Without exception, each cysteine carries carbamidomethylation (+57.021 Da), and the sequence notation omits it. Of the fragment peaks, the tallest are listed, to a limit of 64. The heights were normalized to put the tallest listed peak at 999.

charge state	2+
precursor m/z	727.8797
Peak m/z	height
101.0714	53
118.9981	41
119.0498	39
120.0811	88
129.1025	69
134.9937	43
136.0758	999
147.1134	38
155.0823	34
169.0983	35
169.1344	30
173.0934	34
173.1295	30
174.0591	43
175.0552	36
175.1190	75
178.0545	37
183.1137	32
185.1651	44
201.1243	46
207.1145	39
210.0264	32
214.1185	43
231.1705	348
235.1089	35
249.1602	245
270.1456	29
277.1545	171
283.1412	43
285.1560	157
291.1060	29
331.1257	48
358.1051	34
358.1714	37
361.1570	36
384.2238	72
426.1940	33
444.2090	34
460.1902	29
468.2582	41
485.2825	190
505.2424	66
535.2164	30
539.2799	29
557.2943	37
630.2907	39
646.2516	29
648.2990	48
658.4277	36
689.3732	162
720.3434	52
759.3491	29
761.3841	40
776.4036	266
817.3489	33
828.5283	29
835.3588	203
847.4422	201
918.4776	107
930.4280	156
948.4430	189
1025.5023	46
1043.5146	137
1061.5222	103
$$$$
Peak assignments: 101.0714 -> imm. Q, 120.0811 -> imm. F, 136.0758 -> imm. Y, 155.0823 -> b2-H2O, 173.0934 -> b2, 207.1145 -> internal FS-CO, 231.1705 -> y2, 235.1089 -> internal FS, 249.1602 -> internal LY-CO, 277.1545 -> internal LY, 283.1412 -> b3-H2O, 331.1257 -> internal SGAD, 358.1714 -> b4, 505.2424 -> b5, 720.3434 -> b8, 817.3489 -> b9-H2O, 835.3588 -> b9, 930.4280 -> b10-H2O, 948.4430 -> b10, 1043.5146 -> b11-H2O, 1061.5222 -> b11
Plausible peptides:
#1 ATQGFSGADLLYIV (almost certain)
Mods: none | Formula: C67H103N15O21 | Calculated monoisotopic mass: 1453.7453 Da | Matched intensity: 55% | Cleavages seen: 8 of 13 | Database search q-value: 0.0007 | Taxon: Saccharomyces cerevisiae | Termini: one end was not made by the enzyme | Residues the ladder does not order: A1-T2, Q3-G4, S6-A8, I13-V14

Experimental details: Organisms in this study: Chlamydomonas reinhardtii and Saccharomyces cerevisiae. Sample conditions: material: cell lysate; medium: full medium with 2% glucose; extract: GFP-Trap co-immunoprecipitation, on-bead tryptic digest. Protease used: trypsin. The mass spectrometer was Q Exactive HF. The software merged each recognised isotope cluster into one peak at charge 1.